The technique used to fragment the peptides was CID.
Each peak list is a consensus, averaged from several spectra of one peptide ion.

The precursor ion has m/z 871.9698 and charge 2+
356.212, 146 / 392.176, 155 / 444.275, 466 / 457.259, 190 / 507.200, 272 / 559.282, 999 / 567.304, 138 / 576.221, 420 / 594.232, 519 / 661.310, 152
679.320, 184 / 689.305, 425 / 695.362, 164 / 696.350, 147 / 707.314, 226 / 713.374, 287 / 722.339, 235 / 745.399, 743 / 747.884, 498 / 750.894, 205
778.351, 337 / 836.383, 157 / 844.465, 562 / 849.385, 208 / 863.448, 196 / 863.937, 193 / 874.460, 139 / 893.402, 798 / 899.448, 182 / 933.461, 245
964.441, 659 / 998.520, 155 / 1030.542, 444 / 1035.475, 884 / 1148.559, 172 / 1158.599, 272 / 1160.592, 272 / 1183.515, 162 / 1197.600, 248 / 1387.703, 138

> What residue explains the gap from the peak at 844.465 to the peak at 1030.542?
The distance between the peaks is 186.077, which fits the residue mass of tryptophan (W), 186.079.

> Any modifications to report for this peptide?
The answer is no.

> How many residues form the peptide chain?
The peptide has 15 residues.

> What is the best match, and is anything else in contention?
ELLTQQWVSVDPSIK
Estimated confidence: almost certain, 99%
Other possibilities: none in contention

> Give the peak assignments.
356.212 [b3], 444.275 [y4], 457.259 [b4], 567.304 [b5-H2O], 695.362 [b6-H2O], 696.350 [b6-NH3], 713.374 [b6], 745.399 [y7], 750.894 [y13 2+], 844.465 [y8], 863.448 [precursor-NH3 2+], 863.937 [precursor-NH3 2+ isotope], 899.448 [b7], 998.520 [b8], 1030.542 [y9], 1158.599 [y10], 1387.703 [y12]

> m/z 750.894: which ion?
The peak at m/z 750.894 is assigned to y13 2+, which represents the last 13 residues (LTQQWVSVDPSIK), charge 2+.

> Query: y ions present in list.
y4, y7, y8, y9, y10, y12 and y13.

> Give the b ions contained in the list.
b3, b4, b6, b7 and b8.